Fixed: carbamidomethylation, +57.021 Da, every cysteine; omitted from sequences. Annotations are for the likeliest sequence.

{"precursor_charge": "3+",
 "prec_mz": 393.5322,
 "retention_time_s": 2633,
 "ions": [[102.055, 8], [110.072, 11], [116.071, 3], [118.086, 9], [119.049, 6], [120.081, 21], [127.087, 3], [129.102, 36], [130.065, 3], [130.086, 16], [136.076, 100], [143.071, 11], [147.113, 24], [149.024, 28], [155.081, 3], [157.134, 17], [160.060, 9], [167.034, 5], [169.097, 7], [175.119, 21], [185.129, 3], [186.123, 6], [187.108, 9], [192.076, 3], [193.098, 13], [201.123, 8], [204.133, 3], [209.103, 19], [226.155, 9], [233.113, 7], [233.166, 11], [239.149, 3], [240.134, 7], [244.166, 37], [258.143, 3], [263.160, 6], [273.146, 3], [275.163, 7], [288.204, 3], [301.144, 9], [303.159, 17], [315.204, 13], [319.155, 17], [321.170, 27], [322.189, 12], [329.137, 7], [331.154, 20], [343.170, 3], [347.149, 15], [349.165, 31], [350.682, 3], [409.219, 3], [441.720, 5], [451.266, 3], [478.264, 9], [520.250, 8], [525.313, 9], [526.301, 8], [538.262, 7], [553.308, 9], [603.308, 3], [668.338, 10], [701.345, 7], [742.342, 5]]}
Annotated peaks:
147.113,y1+
244.166,y2+
315.204,y3+
478.264,y4+
321.170,y5++
209.103,b2+
322.189,b3+
409.219,b4+
538.262,b5+
129.102,y1-H2O+
130.086,y1-NH3+
226.155,y2-H2O+
520.250,b5-H2O+
102.055,immonium E
110.072,immonium H
136.076,immonium Y
Assignment: AHLSEYYAPK
Estimated confidence: firm, 99%
Alternative assignments: none close
Calculated mass: 1177.5768 Da
Explained intensity: 45%
Bond coverage: 8 of 9
Neutral mass: 1177.575 Da
Residues the ladder does not order: A1-H2

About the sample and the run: The protease here was trypsin. Instrument: Q Exactive HF (fragmentation by HCD).